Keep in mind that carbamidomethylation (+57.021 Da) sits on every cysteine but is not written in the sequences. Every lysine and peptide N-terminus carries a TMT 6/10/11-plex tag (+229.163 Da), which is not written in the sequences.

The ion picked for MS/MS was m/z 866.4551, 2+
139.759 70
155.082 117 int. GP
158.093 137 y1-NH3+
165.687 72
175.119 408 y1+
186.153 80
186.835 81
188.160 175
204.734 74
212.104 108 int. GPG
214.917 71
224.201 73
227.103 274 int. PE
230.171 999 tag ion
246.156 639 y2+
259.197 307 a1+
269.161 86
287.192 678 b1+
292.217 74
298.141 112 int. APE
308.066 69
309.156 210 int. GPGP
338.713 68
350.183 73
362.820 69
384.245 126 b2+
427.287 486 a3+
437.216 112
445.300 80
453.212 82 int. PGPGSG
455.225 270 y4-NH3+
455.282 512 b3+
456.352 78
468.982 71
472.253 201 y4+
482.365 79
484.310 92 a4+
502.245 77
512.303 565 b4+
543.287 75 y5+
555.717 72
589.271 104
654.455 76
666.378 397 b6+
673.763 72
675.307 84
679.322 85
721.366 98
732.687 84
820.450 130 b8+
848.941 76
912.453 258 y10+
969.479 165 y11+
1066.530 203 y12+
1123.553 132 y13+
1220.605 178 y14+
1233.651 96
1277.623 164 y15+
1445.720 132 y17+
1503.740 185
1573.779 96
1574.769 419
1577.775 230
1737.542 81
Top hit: GPAGPGPGPGSGAAPEAR [0.99]
PTMs: only the fixed ones | Monoisotopic mass: 1730.8903 Da | Precursor error: +3.1 ppm | Explained intensity: 70% | Backbone bonds with an ion: 12 of 17 | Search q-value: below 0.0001 | Organism: Mus musculus | Precursor neutral mass: 1730.896 Da

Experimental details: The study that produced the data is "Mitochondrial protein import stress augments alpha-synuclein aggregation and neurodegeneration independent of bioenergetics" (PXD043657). The sample analysed here came from Mus musculus. Conditions of this sample: material: spinal cord, Triton X-100 insoluble fraction; extract: 0.5% Triton X-100 insoluble fraction. Enzyme: trypsin. For these measurements the instrument was Orbitrap Fusion Lumos.